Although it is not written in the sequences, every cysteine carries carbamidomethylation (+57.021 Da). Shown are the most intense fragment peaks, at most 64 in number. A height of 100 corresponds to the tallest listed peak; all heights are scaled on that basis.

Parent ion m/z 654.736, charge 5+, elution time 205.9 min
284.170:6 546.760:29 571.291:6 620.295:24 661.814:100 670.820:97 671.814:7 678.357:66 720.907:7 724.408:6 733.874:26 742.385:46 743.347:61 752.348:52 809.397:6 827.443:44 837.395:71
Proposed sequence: AINHERDQQFTYLGLQTLYDRYFIHK
Conf.: probable, 90%
Formula: C150H221N41O42; Bond coverage: 10 of 25; From protein: Ribonucleoside-diphosphate reductase (nrdA, Q88NM8); Organism: Pseudomonas putida; Neutral mass: 3268.644 Da; Residues whose order the peaks leave open: A1-Q9, T17-L18, Y19-I24, H25-K26
What each peak is:
661.81,b11-H2O²⁺
670.82,b11²⁺
837.40,b14²⁺
678.36,y10²⁺
743.35,b12-H2O²⁺
752.35,b12²⁺
742.39,y11²⁺
827.44,y13²⁺
546.76,b9²⁺
733.87,y11-NH3²⁺
620.30,b10²⁺
571.29,y8²⁺
284.17,y2

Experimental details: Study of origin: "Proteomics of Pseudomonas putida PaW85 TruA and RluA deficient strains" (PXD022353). The origin of the sample is Pseudomonas putida KT2440. Conditions of this sample: strain: PaW85 (KT2440 isogenic); material: whole cells; genotype: truA deletion; medium: M9 glucose + casamino acids; time: mid-log phase. Protein cleavage by trypsin. Acquired on LTQ Orbitrap XL.